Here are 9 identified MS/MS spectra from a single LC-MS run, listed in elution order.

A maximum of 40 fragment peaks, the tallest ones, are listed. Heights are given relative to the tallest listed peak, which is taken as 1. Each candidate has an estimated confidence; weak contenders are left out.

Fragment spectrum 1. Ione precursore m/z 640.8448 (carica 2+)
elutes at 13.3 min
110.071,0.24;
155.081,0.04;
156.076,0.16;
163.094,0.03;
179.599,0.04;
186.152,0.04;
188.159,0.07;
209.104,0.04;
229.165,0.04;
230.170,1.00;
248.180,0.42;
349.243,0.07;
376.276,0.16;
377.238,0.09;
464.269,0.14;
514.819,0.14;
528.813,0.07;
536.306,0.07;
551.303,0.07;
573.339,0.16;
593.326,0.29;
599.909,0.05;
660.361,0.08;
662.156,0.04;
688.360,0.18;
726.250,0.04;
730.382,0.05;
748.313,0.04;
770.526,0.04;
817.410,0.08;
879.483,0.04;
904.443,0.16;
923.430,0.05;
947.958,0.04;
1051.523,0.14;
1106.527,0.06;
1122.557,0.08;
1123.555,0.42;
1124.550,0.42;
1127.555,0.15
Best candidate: (+229.16)-FSSHGC(+57.02)K(+229.16) 99%
Modified residues: a TMT 6/10/11-plex tag on the N-terminus, carbamidomethylation on C6 and a TMT 6/10/11-plex tag on K7 | Precursor error: +0.1 ppm | Intensity explained: 48% | Protein's organism: Homo sapiens
Marked peaks: 376.276 is y1 | 536.306 is y2 | 593.326 is y3 | 730.382 is y4 | 817.410 is y5 | 904.443 is y6 | 377.238 is b1 | 464.269 is b2 | 551.303 is b3 | 688.360 is b4 | 349.243 is a1 | 660.361 is a4 | 110.071 is imm. H | 230.170 is whole tag

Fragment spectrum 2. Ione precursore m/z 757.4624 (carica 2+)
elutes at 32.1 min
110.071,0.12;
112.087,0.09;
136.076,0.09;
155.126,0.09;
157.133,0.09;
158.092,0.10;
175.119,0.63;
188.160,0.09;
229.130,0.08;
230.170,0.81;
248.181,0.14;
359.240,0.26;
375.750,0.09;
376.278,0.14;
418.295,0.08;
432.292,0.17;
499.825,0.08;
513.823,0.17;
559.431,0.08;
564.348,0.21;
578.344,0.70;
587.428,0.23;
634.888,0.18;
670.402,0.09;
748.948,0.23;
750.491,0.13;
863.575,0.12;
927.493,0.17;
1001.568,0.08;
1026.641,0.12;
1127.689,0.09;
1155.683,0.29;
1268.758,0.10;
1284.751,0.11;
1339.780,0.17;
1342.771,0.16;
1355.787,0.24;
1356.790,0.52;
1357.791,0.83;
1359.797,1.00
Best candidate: (+229.16)-K(+229.16)YLYEIAR 99%
Modified residues: a TMT 6/10/11-plex tag on the N-terminus and a TMT 6/10/11-plex tag on K1 | Precursor error: +2.1 ppm | Intensity explained: 52%
Marked peaks: 175.119 is y1 | 359.240 is y3 | 927.493 is y7 | 587.428 is b1 | 750.491 is b2 | 863.575 is b3 | 1026.641 is b4 | 513.823 is b4++ | 1155.683 is b5 | 578.344 is b5++ | 1268.758 is b6 | 634.888 is b6++ | 670.402 is b7++ | 158.092 is y1-NH3 | 229.130 is y2-NH3 | 559.431 is a1 | 1127.689 is a5 | 748.948 is parent-NH3++ | 112.087 is imm. R-NH3 | 136.076 is imm. Y | 230.170 is whole tag

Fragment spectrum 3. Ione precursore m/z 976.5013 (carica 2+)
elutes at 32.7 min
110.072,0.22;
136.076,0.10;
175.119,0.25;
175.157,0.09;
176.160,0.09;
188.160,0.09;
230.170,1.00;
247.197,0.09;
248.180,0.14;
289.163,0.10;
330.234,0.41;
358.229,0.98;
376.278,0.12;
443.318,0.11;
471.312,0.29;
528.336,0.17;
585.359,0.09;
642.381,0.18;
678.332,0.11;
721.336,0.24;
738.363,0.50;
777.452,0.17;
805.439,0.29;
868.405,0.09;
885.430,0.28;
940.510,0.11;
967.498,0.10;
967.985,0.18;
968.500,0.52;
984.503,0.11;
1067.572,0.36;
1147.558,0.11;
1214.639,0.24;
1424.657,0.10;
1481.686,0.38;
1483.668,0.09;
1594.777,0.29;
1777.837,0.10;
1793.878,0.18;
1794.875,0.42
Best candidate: (+229.16)-QLGGGYYVFPGASHNR 99%
Modified residues: a TMT 6/10/11-plex tag on the N-terminus | Precursor error: -1.2 ppm | Intensity explained: 82% | Protein's organism: Homo sapiens
Marked peaks: 175.119 is y1 | 289.163 is y2 | 738.363 is y7 | 885.430 is y8 | 984.503 is y9 | 1147.558 is y10 | 1424.657 is y13 | 1481.686 is y14 | 1594.777 is y15 | 358.229 is b1 | 471.312 is b2 | 528.336 is b3 | 585.359 is b4 | 642.381 is b5 | 805.439 is b6 | 968.500 is b7 | 1067.572 is b8 | 1214.639 is b9 | 721.336 is y7-NH3 | 868.405 is y8-NH3 | 330.234 is a1 | 443.318 is a2 | 940.510 is a7 | 967.498 is parent-H2O++ | 967.985 is parent-NH3++ | 110.072 is imm. H | 136.076 is imm. Y | 230.170 is whole tag

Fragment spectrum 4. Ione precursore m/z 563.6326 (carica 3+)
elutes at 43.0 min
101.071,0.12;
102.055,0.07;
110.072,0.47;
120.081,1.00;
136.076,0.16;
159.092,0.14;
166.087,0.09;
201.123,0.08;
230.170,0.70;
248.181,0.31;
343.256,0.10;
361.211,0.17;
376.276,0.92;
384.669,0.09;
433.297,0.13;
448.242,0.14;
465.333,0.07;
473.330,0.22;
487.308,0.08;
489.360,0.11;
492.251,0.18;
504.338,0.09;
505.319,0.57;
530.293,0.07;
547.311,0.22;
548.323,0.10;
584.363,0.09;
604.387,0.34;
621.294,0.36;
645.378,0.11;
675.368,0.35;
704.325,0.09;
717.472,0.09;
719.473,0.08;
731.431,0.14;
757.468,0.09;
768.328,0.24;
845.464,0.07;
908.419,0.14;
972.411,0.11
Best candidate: (+229.16)-MMEM(+15.99)FGLVEK(+229.16) 99%
Modified residues: a TMT 6/10/11-plex tag on the N-terminus, oxidation on M4 and a TMT 6/10/11-plex tag on K10 | Precursor error: +0.4 ppm | Intensity explained: 58% | Protein's organism: Homo sapiens
Marked peaks: 376.276 is y1 | 505.319 is y2 | 604.387 is y3 | 717.472 is y4 | 361.211 is b1 | 492.251 is b2 | 621.294 is b3 | 768.328 is b4 | 972.411 is b6 | 487.308 is y2-H2O | 757.468 is y5-NH3 | 908.419 is b6-CH4SO | 102.055 is imm. E | 120.081 is imm. F | 230.170 is whole tag

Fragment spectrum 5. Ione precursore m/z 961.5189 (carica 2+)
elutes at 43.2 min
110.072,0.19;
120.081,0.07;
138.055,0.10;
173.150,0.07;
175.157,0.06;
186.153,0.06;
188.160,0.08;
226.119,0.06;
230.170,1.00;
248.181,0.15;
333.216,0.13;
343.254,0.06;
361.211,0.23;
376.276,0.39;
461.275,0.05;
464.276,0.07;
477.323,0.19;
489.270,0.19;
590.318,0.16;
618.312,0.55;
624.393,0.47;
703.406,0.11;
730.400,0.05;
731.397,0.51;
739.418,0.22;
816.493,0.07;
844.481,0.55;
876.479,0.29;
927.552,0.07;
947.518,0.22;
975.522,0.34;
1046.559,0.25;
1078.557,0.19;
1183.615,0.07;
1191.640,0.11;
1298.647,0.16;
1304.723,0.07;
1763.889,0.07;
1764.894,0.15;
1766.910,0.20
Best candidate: (+229.16)-MQELLMAHDFTK(+229.16) 99%
Modified residues: a TMT 6/10/11-plex tag on the N-terminus and a TMT 6/10/11-plex tag on K12 | Precursor error: +1.3 ppm | Intensity explained: 84% | Protein's organism: Homo sapiens
Marked peaks: 376.276 is y1 | 477.323 is y2 | 624.393 is y3 | 739.418 is y4 | 876.479 is y5 | 947.518 is y6 | 1078.557 is y7 | 1191.640 is y8 | 1304.723 is y9 | 361.211 is b1 | 489.270 is b2 | 618.312 is b3 | 731.397 is b4 | 844.481 is b5 | 975.522 is b6 | 1046.559 is b7 | 1183.615 is b8 | 1298.647 is b9 | 333.216 is a1 | 461.275 is a2 | 590.318 is a3 | 703.406 is a4 | 110.072 is imm. H | 120.081 is imm. F | 230.170 is whole tag

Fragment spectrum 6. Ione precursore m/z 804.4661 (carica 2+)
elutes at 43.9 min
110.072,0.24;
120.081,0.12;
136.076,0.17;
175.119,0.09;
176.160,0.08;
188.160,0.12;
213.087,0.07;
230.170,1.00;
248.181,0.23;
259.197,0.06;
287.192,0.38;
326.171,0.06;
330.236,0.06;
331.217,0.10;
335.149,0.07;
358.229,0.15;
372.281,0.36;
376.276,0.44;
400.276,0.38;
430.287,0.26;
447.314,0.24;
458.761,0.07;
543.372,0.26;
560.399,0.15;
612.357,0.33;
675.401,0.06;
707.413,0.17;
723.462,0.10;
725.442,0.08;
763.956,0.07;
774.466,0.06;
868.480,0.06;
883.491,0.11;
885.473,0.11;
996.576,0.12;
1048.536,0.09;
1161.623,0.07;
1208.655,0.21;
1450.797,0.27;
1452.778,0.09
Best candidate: (+229.16)-GLPDLC(+57.02)YLAK(+229.16) 99%
Modified residues: a TMT 6/10/11-plex tag on the N-terminus, carbamidomethylation on C6 and a TMT 6/10/11-plex tag on K10 | Precursor error: +1.1 ppm | Intensity explained: 70% | Protein's organism: Homo sapiens
Marked peaks: 376.276 is y1 | 447.314 is y2 | 560.399 is y3 | 723.462 is y4 | 883.491 is y5 | 996.576 is y6 | 1208.655 is y8 | 287.192 is b1 | 400.276 is b2 | 612.357 is b4 | 725.442 is b5 | 885.473 is b6 | 1048.536 is b7 | 1161.623 is b8 | 430.287 is y2-NH3 | 543.372 is y3-NH3 | 259.197 is a1 | 372.281 is a2 | 213.087 is int PD | 326.171 is int LPD | 136.076 is imm. Y | 230.170 is whole tag

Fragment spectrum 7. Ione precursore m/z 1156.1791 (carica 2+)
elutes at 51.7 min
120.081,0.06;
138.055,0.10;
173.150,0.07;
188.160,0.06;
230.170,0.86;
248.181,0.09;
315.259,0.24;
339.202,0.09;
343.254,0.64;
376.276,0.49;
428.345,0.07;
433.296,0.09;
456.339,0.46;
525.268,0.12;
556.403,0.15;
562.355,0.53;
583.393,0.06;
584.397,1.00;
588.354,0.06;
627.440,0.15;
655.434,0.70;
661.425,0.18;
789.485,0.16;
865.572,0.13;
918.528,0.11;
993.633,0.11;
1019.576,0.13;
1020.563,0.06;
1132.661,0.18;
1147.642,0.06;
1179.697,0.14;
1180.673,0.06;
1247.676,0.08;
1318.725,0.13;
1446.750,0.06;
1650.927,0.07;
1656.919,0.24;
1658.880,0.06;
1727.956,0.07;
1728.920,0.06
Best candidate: (+229.16)-LLQAPLQADLTEQVWK(+229.16) 99%
Modified residues: a TMT 6/10/11-plex tag on the N-terminus and a TMT 6/10/11-plex tag on K16 | Precursor error: +3.6 ppm | Intensity explained: 88% | Protein's organism: Homo sapiens
Marked peaks: 376.276 is y1 | 562.355 is y2 | 661.425 is y3 | 789.485 is y4 | 918.528 is y5 | 1019.576 is y6 | 1132.661 is y7 | 1247.676 is y8 | 1318.725 is y9 | 1656.919 is y12 | 1727.956 is y13 | 343.254 is b1 | 456.339 is b2 | 584.397 is b3 | 655.434 is b4 | 865.572 is b6 | 993.633 is b7 | 1179.697 is b9 | 1650.927 is b13 | 315.259 is a1 | 428.345 is a2 | 556.403 is a3 | 627.440 is a4 | 339.202 is int PLQ | 525.268 is int PLQAD | 230.170 is whole tag

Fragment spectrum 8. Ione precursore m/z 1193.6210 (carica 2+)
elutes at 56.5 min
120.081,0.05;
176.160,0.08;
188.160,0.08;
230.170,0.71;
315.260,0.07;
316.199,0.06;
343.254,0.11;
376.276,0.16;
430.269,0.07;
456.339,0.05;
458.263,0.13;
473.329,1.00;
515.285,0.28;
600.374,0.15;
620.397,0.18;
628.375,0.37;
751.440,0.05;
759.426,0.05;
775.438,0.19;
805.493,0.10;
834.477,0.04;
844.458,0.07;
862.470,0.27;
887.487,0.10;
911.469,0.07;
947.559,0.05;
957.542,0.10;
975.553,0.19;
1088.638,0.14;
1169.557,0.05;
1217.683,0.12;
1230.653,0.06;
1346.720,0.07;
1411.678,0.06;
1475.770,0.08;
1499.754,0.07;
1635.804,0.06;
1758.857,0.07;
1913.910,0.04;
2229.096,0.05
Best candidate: (+229.16)-PMGIFSILEEEC(+57.02)MFPK(+229.16) 90%
Modified residues: a TMT 6/10/11-plex tag on the N-terminus, carbamidomethylation on C12 and a TMT 6/10/11-plex tag on K16 | Precursor error: +3.6 ppm | Intensity explained: 84%
Marked peaks: 376.276 is y1 | 473.329 is y2 | 620.397 is y3 | 751.440 is y4 | 911.469 is y5 | 1169.557 is y7 | 1411.678 is y9 | 1758.857 is y12 | 458.263 is b2 | 515.285 is b3 | 628.375 is b4 | 775.438 is b5 | 862.470 is b6 | 975.553 is b7 | 1088.638 is b8 | 1217.683 is b9 | 1346.720 is b10 | 1475.770 is b11 | 1635.804 is b12 | 1913.910 is b14 | 844.458 is b6-H2O | 957.542 is b7-H2O | 430.269 is a2 | 600.374 is a4 | 834.477 is a6 | 947.559 is a7 | 120.081 is imm. F | 230.170 is whole tag

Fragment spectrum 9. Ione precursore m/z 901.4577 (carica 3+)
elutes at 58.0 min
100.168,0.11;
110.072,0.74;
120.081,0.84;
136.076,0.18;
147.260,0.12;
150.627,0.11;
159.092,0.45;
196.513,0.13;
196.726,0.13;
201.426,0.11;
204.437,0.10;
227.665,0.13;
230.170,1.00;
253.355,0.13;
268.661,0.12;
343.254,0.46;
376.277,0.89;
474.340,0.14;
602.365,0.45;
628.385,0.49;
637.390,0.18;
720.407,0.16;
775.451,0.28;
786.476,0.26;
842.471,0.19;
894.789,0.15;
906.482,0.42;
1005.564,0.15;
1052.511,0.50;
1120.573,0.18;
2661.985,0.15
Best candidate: (+229.16)-ADLVFMVDGSWSIGDENFNK(+229.16) 90%
Modified residues: a TMT 6/10/11-plex tag on the N-terminus and a TMT 6/10/11-plex tag on K20 | Precursor error: +1.8 ppm | Intensity explained: 57% | Protein's organism: Homo sapiens
Marked peaks: 376.277 is y1 | 637.390 is y3 | 1052.511 is y7 | 628.385 is b4 | 775.451 is b5 | 906.482 is b6 | 1005.564 is b7 | 1120.573 is b8 | 120.081 is imm. F | 159.092 is imm. W | 230.170 is whole tag

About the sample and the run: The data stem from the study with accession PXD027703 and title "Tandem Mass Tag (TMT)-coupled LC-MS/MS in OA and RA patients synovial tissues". Organism of origin: Homo sapiens. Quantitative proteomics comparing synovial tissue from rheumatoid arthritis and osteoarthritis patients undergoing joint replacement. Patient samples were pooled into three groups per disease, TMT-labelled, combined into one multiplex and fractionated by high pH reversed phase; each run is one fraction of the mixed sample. Conditions of this sample: run type: fraction series; material: synovial tissue; mixed groups: rheumatoid arthritis pools and osteoarthritis pools; extract: high pH reversed-phase peptide fraction. The protein sample was treated with trypsin for digestion. Spectra were acquired by HCD fragmentation; the instrument was Q Exactive.